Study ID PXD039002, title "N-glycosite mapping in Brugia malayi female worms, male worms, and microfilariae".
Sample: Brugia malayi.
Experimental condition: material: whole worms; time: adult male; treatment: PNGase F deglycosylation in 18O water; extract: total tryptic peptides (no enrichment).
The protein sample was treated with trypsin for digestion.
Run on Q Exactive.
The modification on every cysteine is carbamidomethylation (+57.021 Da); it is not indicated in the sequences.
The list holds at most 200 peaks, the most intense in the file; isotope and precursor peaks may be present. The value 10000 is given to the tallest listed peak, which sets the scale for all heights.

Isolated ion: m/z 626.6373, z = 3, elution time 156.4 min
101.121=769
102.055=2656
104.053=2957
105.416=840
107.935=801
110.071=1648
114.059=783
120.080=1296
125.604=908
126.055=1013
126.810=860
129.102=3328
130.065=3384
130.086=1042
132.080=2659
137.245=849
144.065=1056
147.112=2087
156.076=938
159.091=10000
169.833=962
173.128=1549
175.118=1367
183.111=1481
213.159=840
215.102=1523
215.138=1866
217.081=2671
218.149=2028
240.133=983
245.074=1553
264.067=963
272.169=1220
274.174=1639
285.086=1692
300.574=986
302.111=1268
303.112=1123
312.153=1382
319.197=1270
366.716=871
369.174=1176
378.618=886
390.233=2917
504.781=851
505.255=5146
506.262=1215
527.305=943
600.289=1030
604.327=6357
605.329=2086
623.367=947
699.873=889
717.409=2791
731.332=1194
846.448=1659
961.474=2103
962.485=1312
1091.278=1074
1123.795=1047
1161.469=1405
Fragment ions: [(147.112, "y1 +K"), (218.149, "y2 +A"), (319.197, "y3 +T"), (390.233, "y4 +A"), (505.255, "y5 +D"), (604.327, "y6 +V"), (717.409, "y7 +L"), (846.448, "y8 +E"), (961.474, "y9 +D"), (600.289, "b6"), (731.332, "b7 +M"), (1161.469, "b10 +WDE"), (129.102, "y1-18"), (130.086, "y1-17"), (183.111, "b2-18"), (312.153, "b3-18"), (173.128, "a2"), (213.159, "int LV"), (215.102, "int VD"), (217.081, "int SE"), (245.074, "int DE"), (302.111, "int WD"), (303.112, "int NGM"), (102.055, "E immonium"), (104.053, "M immonium"), (159.091, "W immonium"), (506.262, "y5+i"), (605.329, "y6+i"), (962.485, "y9+i")]
Proposed peptides:
#1 LSEVNGMWDELVDATAK: firm
Molecular formula: C81H128N20O29S
Calculated mass: 1876.8877 Da
Mass error: +1.3 ppm
Bond coverage: 11 of 16
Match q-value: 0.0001
Protein's organism: Brugia malayi
Measured neutral mass: 1876.890 Da